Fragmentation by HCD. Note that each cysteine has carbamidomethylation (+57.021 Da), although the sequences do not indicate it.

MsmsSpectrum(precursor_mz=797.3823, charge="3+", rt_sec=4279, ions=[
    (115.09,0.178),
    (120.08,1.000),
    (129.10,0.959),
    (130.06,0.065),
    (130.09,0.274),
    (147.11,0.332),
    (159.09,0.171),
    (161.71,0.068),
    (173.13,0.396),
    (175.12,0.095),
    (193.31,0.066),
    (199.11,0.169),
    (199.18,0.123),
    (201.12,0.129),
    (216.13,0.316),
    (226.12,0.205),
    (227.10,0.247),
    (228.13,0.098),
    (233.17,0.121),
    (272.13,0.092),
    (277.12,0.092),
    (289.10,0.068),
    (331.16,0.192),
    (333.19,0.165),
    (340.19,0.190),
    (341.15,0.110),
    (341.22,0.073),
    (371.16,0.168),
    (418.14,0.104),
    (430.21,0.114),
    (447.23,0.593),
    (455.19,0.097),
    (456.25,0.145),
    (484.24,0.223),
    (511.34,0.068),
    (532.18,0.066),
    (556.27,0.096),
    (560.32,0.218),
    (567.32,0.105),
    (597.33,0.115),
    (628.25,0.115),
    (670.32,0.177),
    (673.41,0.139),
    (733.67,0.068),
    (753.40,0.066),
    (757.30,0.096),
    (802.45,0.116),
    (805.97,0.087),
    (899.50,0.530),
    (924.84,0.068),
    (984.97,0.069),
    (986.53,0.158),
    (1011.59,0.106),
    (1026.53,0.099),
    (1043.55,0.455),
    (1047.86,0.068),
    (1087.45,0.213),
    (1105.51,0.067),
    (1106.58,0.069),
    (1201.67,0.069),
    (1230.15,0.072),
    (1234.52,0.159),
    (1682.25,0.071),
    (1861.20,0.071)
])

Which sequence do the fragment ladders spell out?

The precursor has m/z 797.3823 and charge 3+, which gives a neutral mass of 2389.125 Da.

y series, C-terminal end first, starting from the mass of water plus a proton (19.018):
y1 147.11: +128.09 = K
y2 333.19: +186.08 = W
y3 447.23: +114.04 = N
y4 560.32: +113.09 = L/I
y5 673.41: +113.09 = L/I
y6 802.45: +129.04 = E
y7 899.50: +97.05 = P
y8 986.53: +87.03 = S
y9 1043.55: +57.02 = G
Remainder from the last y ion to MH+: 1346.58 = residues not identified by this step

In the b series, reading runs from the N-terminus and begins at a proton (1.007):
b2 216.13: +215.12 = a gap, perhaps K + S
b3 331.16: +115.03 = D
b5 556.27: +225.11 = a gap, perhaps P + Q
b6 670.32: +114.05 = N
b? 1087.45: +417.13 = residues not identified by this step
b? 1234.52: +147.07 = F

Given the precursor mass, the b ion at 1234.52 and the y ion at 1043.55 break bonds that are 113.07 apart: L/I

From these steps alone: <gap 215.12>D<gap 225.11>N<gap 417.13>FLGSPELLNWK. Leu and Ile weigh the same, so both are written L.

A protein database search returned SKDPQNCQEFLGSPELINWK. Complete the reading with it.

215.12: SK, 215.127 by calculation
225.11: PQ, 225.111 by calculation
417.13: C[Carbamidomethyl]QE, 417.132 by calculation
Its calculated mass is 2389.137 Da, and the precursor gives 2389.125.

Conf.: 99%
Labelled peaks: 147.11 y1+ | 333.19 y2+ | 447.23 y3+ | 560.32 y4+ | 673.41 y5+ | 802.45 y6+ | 899.50 y7+ | 986.53 y8+ | 1043.55 y9+ | 216.13 b2+ | 331.16 b3+ | 556.27 b5+ | 670.32 b6+ | 1087.45 b9+ | 1234.52 b10+ | 129.10 y1-H2O+ | 130.09 y1-NH3+ | 430.21 y3-NH3+ | 1026.53 y9-NH3+ | 199.11 b2-NH3+ | 226.12 int(PQ) | 227.10 int(PE) | 228.13 int(IN) | 277.12 int(EF) | 289.10 int(CQ) | 340.19 int(PEL) | 341.15 int(DPQ) | 341.22 int(LIN) | 371.16 int(GSPE) | 418.14 int(CQE) | 455.19 int(DPQN) | 532.18 int(NCQE) | 567.32 int(PELIN) | 628.25 int(PQNCQ) | 757.30 int(PQNCQE) | 120.08 F immonium | 159.09 W immonium